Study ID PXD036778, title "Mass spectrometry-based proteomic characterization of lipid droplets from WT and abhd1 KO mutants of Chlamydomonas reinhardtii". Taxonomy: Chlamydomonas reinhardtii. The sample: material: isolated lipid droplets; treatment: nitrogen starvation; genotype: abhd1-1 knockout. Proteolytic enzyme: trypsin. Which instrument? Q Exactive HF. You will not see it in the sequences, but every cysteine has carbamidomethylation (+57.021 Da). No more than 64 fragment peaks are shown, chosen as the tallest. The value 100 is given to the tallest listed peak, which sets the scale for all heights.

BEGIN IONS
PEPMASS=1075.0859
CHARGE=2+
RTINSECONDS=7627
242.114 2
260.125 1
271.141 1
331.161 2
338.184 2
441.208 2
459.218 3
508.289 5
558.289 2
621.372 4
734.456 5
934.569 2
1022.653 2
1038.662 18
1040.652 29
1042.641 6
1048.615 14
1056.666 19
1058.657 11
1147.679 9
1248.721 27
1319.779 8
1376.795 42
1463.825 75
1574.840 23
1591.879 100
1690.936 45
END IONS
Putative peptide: STAAQVQSGATVNSLLLGIYR 99%
PTMs: none
Elemental formula: C93H157N27O31
Matched intensity: 81%
Neutral mass: 2148.157 Da
Specificity: one end was not made by the enzyme
Identified fragments:
242.114,b(3)-H2O
260.125,b(3)
271.141,AAQ internal
331.161,b(4)
338.184,y(2)
441.208,b(5)-H2O
459.218,b(5)
508.289,y(4)
558.289,b(6)
621.372,y(5)
734.456,y(6)
934.569,y(8)
1048.615,y(9)
1147.679,y(10)
1248.721,y(11)
1319.779,y(12)
1376.795,y(13)
1463.825,y(14)
1574.840,y(15)-NH3
1591.879,y(15)
1690.936,y(16)